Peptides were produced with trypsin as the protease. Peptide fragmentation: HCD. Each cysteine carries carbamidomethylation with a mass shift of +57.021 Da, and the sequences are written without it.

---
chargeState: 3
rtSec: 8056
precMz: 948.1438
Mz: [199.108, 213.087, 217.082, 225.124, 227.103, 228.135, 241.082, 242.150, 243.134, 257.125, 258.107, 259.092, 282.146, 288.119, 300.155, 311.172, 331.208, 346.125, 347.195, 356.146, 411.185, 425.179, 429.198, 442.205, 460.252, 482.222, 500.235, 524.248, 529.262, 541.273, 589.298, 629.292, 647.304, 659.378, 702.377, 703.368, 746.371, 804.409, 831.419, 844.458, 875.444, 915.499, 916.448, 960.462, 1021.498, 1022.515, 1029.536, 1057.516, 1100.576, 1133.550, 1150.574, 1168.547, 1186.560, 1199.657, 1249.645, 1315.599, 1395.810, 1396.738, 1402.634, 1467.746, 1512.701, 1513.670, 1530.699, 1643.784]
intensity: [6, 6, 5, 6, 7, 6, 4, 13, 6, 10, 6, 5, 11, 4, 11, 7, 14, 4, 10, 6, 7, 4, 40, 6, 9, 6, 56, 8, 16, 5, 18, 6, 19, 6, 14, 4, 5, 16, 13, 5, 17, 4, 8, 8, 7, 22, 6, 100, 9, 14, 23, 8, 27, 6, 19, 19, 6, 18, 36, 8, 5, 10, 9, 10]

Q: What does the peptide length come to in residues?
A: A total of 26 residues.

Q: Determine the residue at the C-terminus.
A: That is arginine (R).

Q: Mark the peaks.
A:
mz,ion
199.108,internal-EP-CO
217.082,internal-SE
225.124,internal-EI-H2O
227.103,internal-EP
241.082,internal-EE-H2O
242.150,internal-LQ
243.134,internal-EI
257.125,b3
259.092,internal-EE
331.208,y3
346.125,internal-SEE
356.146,internal-EEP
425.179,b5-NH3
429.198,internal-IEEG
442.205,b5
460.252,y4
524.248,b6-NH3
529.262,y9(2+)
541.273,b6
589.298,y5
702.377,y6
831.419,y7
916.448,b9
960.462,y8
1029.536,b10
1057.516,y9
1100.576,b11
1168.547,y10-H2O
1186.560,y10
1199.657,b12
1315.599,y11
1402.634,y12
1512.701,y13-H2O
1513.670,y13-NH3
1530.699,y13
1643.784,y14

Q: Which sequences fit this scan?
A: GQANAVFDILAVLQSEEPEEIEEGVR
How sure: near certain

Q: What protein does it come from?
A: Nucleolar complex protein 4 homolog (Noc4l, Q8BHY2), residues 26 to 51.

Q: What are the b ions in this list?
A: b3, b5, b6, b9, b10, b11 and b12.

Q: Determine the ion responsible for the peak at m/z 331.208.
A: The ion y3 gives the peak at m/z 331.208; it corresponds to the last 3 residues (GVR), charge 1+.